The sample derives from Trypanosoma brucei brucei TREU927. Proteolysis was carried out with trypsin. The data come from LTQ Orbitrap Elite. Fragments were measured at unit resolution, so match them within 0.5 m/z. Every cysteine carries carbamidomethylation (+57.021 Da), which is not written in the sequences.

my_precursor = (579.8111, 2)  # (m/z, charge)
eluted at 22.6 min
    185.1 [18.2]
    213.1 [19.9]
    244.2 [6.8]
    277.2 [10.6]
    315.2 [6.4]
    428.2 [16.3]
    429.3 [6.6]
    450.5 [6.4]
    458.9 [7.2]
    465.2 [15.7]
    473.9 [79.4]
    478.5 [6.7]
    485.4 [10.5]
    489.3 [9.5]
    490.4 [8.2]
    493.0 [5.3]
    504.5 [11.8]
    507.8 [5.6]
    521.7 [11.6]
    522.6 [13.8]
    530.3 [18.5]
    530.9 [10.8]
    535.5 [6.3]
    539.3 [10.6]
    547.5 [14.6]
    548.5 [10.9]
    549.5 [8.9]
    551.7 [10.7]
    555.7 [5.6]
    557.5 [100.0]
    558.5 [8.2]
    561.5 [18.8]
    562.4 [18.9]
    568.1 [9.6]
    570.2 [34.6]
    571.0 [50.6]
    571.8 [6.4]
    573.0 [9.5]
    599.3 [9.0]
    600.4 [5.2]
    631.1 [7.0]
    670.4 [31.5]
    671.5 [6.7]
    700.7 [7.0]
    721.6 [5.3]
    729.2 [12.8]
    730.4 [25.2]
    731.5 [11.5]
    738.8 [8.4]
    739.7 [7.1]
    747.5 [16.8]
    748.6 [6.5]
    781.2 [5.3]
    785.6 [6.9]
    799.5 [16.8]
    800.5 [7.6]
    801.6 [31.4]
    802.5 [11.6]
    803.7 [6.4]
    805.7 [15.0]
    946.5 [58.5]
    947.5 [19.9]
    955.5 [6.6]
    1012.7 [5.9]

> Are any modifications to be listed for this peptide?
No, none to report.

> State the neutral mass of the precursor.
1157.608 Da, i.e. (m/z − 1.00728) × 2.

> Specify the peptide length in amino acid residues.
10 residues.

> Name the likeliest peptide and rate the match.
VLFELEGSHK
Probability: 99%

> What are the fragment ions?
y5 557.5
y8²⁺ 473.9
y8 946.5
precursor-H2O²⁺ 571.0
y6 670.4
y8 13C 947.5
b2 213.1
y9²⁺ 530.3
a2 185.1
y7 799.5
y4 428.2
y5-H2O 539.3
b4 489.3
y5 13C 558.5
y7 13C 800.5
y6 13C 671.5
y4 13C 429.3
b9 1012.7

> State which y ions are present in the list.
y4, y5, y6, y7, y8 and y9.